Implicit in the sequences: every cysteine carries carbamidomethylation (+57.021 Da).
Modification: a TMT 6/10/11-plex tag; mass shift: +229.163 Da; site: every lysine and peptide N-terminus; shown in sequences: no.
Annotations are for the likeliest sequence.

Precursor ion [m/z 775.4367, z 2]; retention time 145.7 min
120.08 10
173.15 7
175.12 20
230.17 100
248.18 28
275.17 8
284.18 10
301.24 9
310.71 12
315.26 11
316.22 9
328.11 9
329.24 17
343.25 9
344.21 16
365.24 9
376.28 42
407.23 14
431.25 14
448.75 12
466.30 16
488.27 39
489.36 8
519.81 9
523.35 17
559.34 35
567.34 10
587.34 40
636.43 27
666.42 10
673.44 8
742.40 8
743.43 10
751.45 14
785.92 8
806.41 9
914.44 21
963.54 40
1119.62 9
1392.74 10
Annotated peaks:
y1 376.28
y2 523.35
y3 636.43
y4 751.45
y6 963.54
y8 1119.62
b1 344.21
b2 431.25
b3 488.27
b4 587.34
b7 914.44
a1 316.22
a4 559.34
internal-PDD 328.11
imm. F 120.08
intact tag 230.17
Best hit: NSGVPDDIFK, 99%
PTMs: only the fixed ones
Molecular formula: C64[13C]8H114N14[15N]2O21
Calculated monoisotopic mass: 1548.8554 Da
Bond coverage: 8 of 9
Protein: Protein flightless-1 homolog (FLII, Q13045)
Position in protein: 93-102
Organism: Homo sapiens
Neutral mass: 1548.859 Da

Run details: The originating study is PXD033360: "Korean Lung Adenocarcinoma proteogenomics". Sampled organism(s): Homo sapiens. Proteolytic enzyme: trypsin. The fragmentation method was HCD, and the measurements were made on Q Exactive.